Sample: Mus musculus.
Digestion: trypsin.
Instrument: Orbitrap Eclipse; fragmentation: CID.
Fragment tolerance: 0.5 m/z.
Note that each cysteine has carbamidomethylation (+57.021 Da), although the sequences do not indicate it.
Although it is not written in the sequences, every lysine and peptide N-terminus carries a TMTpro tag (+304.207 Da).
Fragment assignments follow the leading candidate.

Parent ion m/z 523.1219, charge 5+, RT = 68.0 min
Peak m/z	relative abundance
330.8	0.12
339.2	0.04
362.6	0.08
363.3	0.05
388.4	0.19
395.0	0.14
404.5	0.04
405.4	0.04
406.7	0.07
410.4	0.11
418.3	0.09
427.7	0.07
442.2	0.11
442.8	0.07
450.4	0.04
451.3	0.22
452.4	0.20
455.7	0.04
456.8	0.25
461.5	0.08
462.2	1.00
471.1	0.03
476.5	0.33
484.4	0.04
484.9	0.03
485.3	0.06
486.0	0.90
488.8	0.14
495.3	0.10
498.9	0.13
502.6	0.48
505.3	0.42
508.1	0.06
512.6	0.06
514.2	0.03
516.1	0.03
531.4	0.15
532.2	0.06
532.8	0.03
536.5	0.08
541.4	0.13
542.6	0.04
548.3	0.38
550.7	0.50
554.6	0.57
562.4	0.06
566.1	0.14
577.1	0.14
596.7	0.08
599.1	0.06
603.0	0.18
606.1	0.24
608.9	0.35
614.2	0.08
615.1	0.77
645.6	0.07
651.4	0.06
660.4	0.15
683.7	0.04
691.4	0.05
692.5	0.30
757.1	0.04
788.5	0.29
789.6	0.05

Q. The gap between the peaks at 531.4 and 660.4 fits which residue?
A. Here the gap is 129.0, a match for glutamate (E) with its residue mass of 129.0.

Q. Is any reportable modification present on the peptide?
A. No reportable modification.

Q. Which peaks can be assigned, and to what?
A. y1 +K (451.3) | y3(2+) +SK (486.0) | y4(2+) +E (550.7) | y5(2+) +E (615.1) | y5(3+) (410.4) | y6(3+) +K (554.6) | y7(3+) +Y (608.9) | b1 +L (418.3) | b2 +L (531.4) | b3 +E (660.4) | b4 +Q (788.5) | b5(2+) +Y (476.5) | b6(2+) +K (692.5) | b4 M+1 (789.6)

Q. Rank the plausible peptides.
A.
1. LLEQYKEESKK (prob. 99%)

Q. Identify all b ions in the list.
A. b1, b2, b3, b4, b5 and b6.